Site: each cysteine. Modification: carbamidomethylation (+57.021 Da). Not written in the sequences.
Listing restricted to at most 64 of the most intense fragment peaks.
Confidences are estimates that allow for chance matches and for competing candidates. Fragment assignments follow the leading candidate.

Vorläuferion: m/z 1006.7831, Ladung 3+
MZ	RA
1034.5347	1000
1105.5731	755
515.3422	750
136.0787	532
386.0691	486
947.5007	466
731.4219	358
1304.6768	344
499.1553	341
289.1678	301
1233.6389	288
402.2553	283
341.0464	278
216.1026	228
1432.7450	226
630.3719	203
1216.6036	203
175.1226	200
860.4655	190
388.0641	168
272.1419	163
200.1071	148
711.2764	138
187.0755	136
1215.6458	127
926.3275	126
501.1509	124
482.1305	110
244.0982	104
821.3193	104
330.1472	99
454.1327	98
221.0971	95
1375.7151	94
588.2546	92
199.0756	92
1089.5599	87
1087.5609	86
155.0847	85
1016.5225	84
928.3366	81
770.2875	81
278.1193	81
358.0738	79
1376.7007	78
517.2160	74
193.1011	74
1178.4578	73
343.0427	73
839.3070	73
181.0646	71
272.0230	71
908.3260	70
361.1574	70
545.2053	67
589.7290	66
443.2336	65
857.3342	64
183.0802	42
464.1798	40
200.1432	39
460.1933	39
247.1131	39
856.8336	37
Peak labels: 1216.6036 -> y11-NH3+, 136.0787 -> immonium Y
Plausible peptides:
1) GSQ[Deamidated]NIAEASSYAGEGYGAAQASSETDLLNR (speculative)
2) GSQN[Deamidated]IAEASSYAGEGYGAAQASSETDLLNR (speculative)
3) GSQNIAEASSYAGEGYGAAQ[Deamidated]ASSETDLLNR (speculative)
Positional isomers that this scan does not fully resolve.
Precursor neutral mass: 3017.327 Da

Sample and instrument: Biological source: Homo sapiens. Peptide fragmentation: HCD.